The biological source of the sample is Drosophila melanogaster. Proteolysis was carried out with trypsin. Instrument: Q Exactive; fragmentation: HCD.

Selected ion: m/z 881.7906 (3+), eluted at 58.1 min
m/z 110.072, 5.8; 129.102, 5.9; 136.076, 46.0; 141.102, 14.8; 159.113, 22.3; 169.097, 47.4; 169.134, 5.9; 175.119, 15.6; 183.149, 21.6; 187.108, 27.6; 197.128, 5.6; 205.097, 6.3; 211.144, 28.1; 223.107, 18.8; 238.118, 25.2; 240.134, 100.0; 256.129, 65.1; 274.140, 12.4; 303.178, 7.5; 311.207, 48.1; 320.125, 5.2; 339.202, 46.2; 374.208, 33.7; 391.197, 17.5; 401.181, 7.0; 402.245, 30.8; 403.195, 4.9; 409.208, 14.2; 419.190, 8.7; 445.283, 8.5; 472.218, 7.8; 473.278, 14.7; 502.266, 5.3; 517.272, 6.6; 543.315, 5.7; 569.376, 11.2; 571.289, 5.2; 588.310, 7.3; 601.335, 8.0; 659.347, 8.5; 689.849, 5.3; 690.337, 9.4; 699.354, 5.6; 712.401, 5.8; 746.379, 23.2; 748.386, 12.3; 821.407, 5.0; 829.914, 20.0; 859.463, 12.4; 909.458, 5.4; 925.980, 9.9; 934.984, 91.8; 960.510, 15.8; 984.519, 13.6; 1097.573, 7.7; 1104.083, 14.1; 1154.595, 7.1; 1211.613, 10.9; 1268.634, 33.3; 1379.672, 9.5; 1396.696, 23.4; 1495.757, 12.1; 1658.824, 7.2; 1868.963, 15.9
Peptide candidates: {"VSSYPAAVPIYVQGGGHTISAADVQR": 0.99}
Modifications: none
Calculated mass: 2642.3453 Da
Mass error: +1.8 ppm
Explained intensity: 83%
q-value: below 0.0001
Protein: D.melanogaster coding region cloned by GAL4 enhancer trap line (Chchd3, Q24269)
Protein positions: 80-105
Species: Drosophila melanogaster
Neutral mass: 2642.350 Da
Residues the ladder does not order: V1-S2, P5-A7, P9-I10
Fragment assignments:
240.13	PAA internal
934.98	y18²⁺
256.13	b3-H2O
169.10	b2-H2O
339.20	PAAV internal
136.08	Y immonium
374.21	PIY internal
1268.63	y13
402.25	y3
211.14	PI internal
187.11	b2
1396.70	y14
746.38	y7
159.11	a2
183.15	PI-CO internal
829.91	y16²⁺
391.20	YVQ internal
1868.96	y18
960.51	y9
175.12	y1
473.28	VPIY internal
1104.08	y22²⁺
984.52	y19²⁺
274.14	b3
859.46	y8
748.39	y15²⁺
1495.76	y15
1211.61	y12
925.98	y18-H2O²⁺
1379.67	y14-NH3
690.34	y14-NH3²⁺
419.19	b4-H2O
659.35	y6
601.34	PIYVQ internal
1097.57	y10
303.18	y2
588.31	y5
1658.82	y16
1154.60	y11
517.27	y4
169.13	VP-CO internal
110.07	H immonium
197.13	VP internal
689.85	y14-H2O²⁺
571.29	y5-NH3
821.41	y16-NH3²⁺
403.20	YPAA internal